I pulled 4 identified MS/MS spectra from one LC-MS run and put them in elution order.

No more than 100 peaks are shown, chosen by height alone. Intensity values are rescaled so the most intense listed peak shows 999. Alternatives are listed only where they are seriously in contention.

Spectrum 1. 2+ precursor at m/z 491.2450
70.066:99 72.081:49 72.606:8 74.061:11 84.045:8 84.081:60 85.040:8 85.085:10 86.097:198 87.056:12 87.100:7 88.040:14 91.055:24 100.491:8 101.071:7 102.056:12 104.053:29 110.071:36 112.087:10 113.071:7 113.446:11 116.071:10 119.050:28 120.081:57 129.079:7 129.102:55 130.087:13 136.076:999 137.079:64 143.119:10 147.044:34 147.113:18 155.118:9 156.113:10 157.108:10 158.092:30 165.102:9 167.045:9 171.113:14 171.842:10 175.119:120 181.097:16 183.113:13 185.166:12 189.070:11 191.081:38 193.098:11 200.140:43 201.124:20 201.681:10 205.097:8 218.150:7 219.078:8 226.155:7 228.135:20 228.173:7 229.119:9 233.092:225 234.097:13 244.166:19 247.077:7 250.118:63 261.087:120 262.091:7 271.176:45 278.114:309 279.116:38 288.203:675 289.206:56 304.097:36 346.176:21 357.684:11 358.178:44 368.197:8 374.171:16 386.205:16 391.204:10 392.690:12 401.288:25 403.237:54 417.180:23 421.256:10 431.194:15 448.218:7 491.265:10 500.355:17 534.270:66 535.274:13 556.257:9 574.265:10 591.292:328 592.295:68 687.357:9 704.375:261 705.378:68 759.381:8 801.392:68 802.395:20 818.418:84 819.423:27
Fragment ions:
mz,ion
175.119,y(1)
288.203,y(2)
534.270,y(4)
591.292,y(5)
704.375,y(6)
818.418,y(7)
278.114,b(2)
448.218,b(4)
157.108,y(1)-H2O
158.092,y(1)-NH3
271.176,y(2)-NH3
386.205,y(3)-NH3
574.265,y(5)-NH3
801.392,y(7)-NH3
261.087,b(2)-NH3
374.171,b(3)-NH3
431.194,b(4)-NH3
250.118,a(2)
143.119,internal-LG-CO
171.113,internal-LG
189.070,internal-GM
200.140,internal-NL-CO
201.124,internal-DL-CO
228.135,internal-NL
229.119,internal-DL
304.097,internal-GMD
417.180,internal-LGMD
86.097,imm(L/I)
87.056,imm(N)
88.040,imm(D)
104.053,imm(M)
112.087,imm(R-NH3)
136.076,imm(Y)
87.100,imm(L/I) M+1
137.079,imm(Y) M+1
262.091,b(2)-NH3 M+1
279.116,b(2) M+1
289.206,y(2) M+1
535.274,y(4) M+1
592.295,y(5) M+1
705.378,y(6) M+1
802.395,y(7)-NH3 M+1
819.423,y(7) M+1
Peptide: YNLGMDLR
Confidence: almost certain, 99%
Alternatives: n/a
Chemical formula: C42H68N12O13S | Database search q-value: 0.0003

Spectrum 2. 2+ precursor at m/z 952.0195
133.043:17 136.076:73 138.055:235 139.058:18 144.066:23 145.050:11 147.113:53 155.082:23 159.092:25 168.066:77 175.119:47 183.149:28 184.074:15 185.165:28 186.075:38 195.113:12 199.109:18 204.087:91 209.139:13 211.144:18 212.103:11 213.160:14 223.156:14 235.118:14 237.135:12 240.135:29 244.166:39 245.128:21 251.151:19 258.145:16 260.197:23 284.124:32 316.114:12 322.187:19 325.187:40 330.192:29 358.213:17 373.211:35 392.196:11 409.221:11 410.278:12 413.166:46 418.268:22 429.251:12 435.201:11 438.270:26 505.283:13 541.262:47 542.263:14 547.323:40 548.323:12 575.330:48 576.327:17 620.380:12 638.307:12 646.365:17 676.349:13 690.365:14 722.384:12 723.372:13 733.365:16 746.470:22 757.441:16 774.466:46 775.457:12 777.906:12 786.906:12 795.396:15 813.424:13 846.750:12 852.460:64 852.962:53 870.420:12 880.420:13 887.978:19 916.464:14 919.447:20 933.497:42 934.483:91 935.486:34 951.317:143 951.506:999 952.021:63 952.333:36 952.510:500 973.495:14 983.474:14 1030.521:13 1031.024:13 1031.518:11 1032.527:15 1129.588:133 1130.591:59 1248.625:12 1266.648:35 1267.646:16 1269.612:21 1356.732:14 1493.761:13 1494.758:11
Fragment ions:
mz,ion
147.113,y(1)
260.197,y(2)
418.268,y(4)
733.365,y(7)
919.447,y(8)
1032.527,y(9)
1129.588,y(10)
1266.648,y(11)
690.365,y(12) 2+
1493.761,y(13)
852.460,y(15) 2+
887.978,y(16) 2+
410.278,b(4)
774.466,b(7)
1356.732,b(12)
786.906,b(14) 2+
1248.625,y(11)-H2O
620.380,b(6)-NH3
757.441,b(7)-NH3
777.906,b(14)-H2O 2+
813.424,b(15)-H2O 2+
746.470,a(7)
952.021,precursor 2+
316.114,internal-ADE
325.187,internal-PLN
438.270,internal-PLNL
575.330,internal-PLNLH
159.092,imm(W)
852.962,y(15) 2+ M+1
1130.591,y(10) M+1
1267.646,y(11) M+1
1494.758,y(13) M+1
Peptide: KAPLNLHPLWADESALK
Confidence: highly likely, 90%
Alternatives: n/a
Chemical formula: C88H139N23O24 | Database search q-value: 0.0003

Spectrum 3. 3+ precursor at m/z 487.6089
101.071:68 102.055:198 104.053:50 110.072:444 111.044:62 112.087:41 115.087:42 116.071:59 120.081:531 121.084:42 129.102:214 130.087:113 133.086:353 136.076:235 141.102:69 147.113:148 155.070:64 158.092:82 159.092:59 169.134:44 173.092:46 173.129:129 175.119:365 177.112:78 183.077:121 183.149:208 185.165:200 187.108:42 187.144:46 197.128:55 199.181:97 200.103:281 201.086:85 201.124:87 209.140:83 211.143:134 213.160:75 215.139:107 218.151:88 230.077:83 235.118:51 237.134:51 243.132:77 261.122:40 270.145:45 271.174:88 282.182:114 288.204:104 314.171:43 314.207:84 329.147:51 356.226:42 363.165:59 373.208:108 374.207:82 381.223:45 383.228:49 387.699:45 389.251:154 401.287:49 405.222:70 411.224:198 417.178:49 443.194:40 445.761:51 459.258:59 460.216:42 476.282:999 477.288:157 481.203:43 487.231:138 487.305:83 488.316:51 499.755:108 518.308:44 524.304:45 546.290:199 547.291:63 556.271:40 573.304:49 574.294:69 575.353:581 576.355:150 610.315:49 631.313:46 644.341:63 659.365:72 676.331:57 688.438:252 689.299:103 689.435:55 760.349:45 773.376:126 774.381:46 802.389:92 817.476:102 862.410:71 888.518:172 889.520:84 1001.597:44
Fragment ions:
mz,ion
175.119,y(1)
288.204,y(2)
389.251,y(3)
476.282,y(4)
575.353,y(5)
688.438,y(6)
817.476,y(7)
888.518,y(8)
1001.597,y(9)
200.103,b(2)
363.165,b(3)
460.216,b(4)
573.304,b(5)
644.341,b(6)
773.376,b(7)
158.092,y(1)-NH3
271.174,y(2)-NH3
459.258,y(4)-NH3
183.077,b(2)-NH3
443.194,b(4)-NH3
556.271,b(5)-NH3
282.182,internal-PIA
314.171,internal-IAE
374.207,internal-YPI
411.224,internal-PIAE
101.071,imm(Q)
102.055,imm(E)
112.087,imm(R-NH3)
136.076,imm(Y)
477.288,y(4) M+1
576.355,y(5) M+1
774.381,b(7) M+1
889.520,y(8) M+1
Peptide: AQYPIAELVSTLR
Confidence: almost certain, 99%
Alternatives: n/a
Chemical formula: C66H109N17O20 | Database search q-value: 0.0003 | Protein match: NAD(P) transhydrogenase, mitochondrial (M513_09753, A0A085N4Z7) | Protein's organism: Trichuris suis

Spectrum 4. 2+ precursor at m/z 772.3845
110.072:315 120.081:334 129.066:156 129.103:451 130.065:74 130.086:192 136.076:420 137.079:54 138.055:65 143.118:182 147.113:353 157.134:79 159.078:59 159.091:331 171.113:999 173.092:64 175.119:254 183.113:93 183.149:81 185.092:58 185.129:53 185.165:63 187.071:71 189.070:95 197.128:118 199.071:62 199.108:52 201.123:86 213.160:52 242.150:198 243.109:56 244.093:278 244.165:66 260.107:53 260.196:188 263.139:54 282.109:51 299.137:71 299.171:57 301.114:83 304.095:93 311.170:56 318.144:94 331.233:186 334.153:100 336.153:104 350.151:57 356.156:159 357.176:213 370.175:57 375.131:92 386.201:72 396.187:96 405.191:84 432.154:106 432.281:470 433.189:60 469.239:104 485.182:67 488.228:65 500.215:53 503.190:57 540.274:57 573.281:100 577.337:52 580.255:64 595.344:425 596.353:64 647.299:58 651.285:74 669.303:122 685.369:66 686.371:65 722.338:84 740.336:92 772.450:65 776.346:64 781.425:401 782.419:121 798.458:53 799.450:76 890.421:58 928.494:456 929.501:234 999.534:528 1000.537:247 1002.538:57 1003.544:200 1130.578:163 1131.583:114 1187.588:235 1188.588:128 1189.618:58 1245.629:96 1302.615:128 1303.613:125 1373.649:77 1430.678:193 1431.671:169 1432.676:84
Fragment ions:
mz,ion
147.113,y(1)
260.196,y(2)
331.233,y(3)
432.281,y(4)
595.344,y(5)
781.425,y(6)
928.494,y(7)
999.534,y(8)
1130.578,y(9)
1187.588,y(10)
1302.615,y(11)
1373.649,y(12)
1430.678,y(13)
171.113,b(2)
242.150,b(3)
357.176,b(4)
129.103,y(1)-H2O
130.086,y(1)-NH3
577.337,y(5)-H2O
396.187,b(5)-H2O
143.118,a(2)
129.066,internal-GA
157.134,internal-AL-CO
159.078,internal-AD-CO
173.092,internal-TA
185.129,internal-AL
187.071,internal-AD
189.070,internal-GM
244.093,internal-GAD
260.107,internal-GMA
301.114,internal-GADG
304.095,internal-DGM
318.144,internal-YTA-H2O
334.153,internal-FW
336.153,internal-YTA
350.151,internal-WY
375.131,internal-ADGM
405.191,internal-AFW
120.081,imm(F)
136.076,imm(Y)
159.091,imm(W)
137.079,imm(Y) M+1
596.353,y(5) M+1
929.501,y(7) M+1
1000.537,y(8) M+1
1131.583,y(9) M+1
1188.588,y(10) M+1
1303.613,y(11) M+1
1431.671,y(13) M+1
1432.676,y(13) M+2
Peptide: IGADGMAFWYTALK
Confidence: almost certain, 99%
Alternatives: n/a
Chemical formula: C73H106N16O19S | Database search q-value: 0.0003 | Protein match: L-type lectin-like domain-containing protein (M513_05374, A0A085M8X3) | Protein's organism: Trichuris suis

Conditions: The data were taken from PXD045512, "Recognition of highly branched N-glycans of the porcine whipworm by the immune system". Derived from Trichuris suis. The study characterises N-glycans of the porcine whipworm Trichuris suis and tests their recognition by lectins, C-reactive protein and infected pig sera using a natural glycan microarray. The deposited LC-MS/MS run is a proteomic identification of a selected SDS-PAGE gel band from worm material. The proteins underwent trypsin digestion. Which instrument? Q Exactive.